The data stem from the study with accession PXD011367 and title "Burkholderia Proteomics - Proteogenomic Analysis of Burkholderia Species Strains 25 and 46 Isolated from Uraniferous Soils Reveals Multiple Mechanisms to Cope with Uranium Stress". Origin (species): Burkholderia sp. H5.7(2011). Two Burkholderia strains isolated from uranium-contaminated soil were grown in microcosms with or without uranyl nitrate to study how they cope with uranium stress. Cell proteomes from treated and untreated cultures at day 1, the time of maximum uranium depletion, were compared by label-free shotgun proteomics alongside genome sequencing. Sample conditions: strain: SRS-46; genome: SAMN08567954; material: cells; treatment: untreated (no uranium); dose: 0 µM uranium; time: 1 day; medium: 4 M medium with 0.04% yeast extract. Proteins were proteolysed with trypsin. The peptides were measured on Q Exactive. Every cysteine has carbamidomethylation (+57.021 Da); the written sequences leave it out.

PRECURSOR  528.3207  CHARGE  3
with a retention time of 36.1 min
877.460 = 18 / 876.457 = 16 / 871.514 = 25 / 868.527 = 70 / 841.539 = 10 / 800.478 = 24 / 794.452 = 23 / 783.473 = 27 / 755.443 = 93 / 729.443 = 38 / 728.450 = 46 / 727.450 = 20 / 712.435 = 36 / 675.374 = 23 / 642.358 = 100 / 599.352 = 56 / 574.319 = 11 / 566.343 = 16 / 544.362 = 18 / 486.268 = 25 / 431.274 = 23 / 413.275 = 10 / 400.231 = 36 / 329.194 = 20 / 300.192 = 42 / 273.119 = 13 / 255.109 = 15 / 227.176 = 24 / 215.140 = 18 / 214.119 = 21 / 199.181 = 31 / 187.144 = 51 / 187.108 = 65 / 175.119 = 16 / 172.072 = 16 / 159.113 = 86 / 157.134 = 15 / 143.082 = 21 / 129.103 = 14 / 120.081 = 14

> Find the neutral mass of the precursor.
1581.940 Da; that is (m/z − 1.00728) times 3.

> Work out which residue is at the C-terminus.
Arginine, written R.

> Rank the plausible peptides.
RLTDLIAAGQLAGKR - 0.99

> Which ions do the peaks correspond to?
175.119: y(1); 431.274: y(4); 486.268: b(4); 544.362: y(5); 599.352: b(5); 712.435: b(6); 729.443: y(7); 783.473: b(7); 800.478: y(8); 871.514: y(9)

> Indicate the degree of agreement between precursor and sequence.
Computed m/z 528.3178, giving +5.6 ppm error.

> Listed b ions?
b4, b5, b6 and b7.

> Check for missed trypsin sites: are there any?
2 left uncut: after R1 and K14.

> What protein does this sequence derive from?
Phosphoglycerate kinase (pgk, A0ABN5CP09, Burkholderia cepacia), residues 6 to 20 (not unique: other genes encoding it, 1).